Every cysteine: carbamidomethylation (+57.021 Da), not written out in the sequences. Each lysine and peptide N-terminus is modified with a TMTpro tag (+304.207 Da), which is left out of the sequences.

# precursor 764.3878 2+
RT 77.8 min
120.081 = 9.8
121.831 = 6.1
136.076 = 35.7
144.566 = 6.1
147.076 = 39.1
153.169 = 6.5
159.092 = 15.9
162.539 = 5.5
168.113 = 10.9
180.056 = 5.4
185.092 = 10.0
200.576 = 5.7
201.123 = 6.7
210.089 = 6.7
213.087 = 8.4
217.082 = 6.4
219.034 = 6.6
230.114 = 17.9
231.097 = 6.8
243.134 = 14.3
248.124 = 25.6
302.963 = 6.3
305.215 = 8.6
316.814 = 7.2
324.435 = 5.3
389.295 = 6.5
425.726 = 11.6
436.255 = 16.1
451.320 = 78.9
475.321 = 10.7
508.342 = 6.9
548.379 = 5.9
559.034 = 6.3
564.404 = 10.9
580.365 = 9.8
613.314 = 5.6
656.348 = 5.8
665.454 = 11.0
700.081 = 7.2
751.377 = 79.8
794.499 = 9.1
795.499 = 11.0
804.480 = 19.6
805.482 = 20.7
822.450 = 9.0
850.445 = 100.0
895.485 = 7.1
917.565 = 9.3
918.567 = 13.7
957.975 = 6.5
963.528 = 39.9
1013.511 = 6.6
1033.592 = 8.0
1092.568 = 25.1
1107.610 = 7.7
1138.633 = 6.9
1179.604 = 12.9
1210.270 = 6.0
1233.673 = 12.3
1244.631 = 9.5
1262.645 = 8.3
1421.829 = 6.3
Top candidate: MWEVLESTTQ
Reliability: 99%
Chemical formula: C61[13C]7H107N13[15N]2O22S
Theoretical neutral mass: 1526.7611 Da
Share of listed intensity explained: 47%
Backbone bonds with an ion: 8 of 9
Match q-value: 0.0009
Protein: Spectrin beta chain, non-erythrocytic 1 (Sptbn1, Q62261)
Residues: 1361-1370
Protein's organism: Mus musculus
Neutral mass: 1526.761 Da
Order taken from the database: W2-E3
Marked peaks: 147.076 (y1); 159.092 (immonium W); 217.082 (internal ES); 230.114 (y2-H2O); 231.097 (y2-NH3); 243.134 (internal LE); 248.124 (y2); 305.215 (tag ion); 436.255 (b1); 751.377 (b3); 822.450 (a4); 850.445 (b4); 963.528 (b5); 1092.568 (b6); 1179.604 (b7); 1262.645 (b8-H2O)

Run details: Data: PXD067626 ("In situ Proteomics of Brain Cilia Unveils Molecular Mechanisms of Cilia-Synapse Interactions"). Organism of origin: Mus musculus. Recorded for this sample: extract: streptavidin-enriched biotinylated proteins; fraction: fraction 5. The proteins had been digested by trypsin. The method of fragmentation was HCD.